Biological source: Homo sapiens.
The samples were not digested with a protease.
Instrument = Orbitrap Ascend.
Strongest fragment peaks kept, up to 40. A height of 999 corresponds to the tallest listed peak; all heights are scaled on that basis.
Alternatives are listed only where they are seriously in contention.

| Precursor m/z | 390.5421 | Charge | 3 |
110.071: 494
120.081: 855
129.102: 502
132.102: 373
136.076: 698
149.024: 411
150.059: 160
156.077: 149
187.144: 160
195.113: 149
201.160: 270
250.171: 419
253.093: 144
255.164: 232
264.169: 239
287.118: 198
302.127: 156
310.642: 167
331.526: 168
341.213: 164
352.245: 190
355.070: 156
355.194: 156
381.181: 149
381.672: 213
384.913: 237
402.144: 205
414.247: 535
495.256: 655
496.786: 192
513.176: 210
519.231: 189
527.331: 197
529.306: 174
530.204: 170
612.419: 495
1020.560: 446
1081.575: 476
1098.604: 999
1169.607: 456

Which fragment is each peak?
150.059 is y1 +M, 287.118 is y2 +H, 402.144 is y3 +D, 530.204 is y4 +Q, 414.247 is b3 +REK, 527.331 is b4 +L, 264.169 is b4 2+, 1020.560 is b8, 513.176 is y4-NH3, 255.164 is b4-H2O 2+, 1169.607 is p, 110.071 is immonium H

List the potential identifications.
1) REKLIQDHM, probability 0.99

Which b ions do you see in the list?
b3, b4 and b8.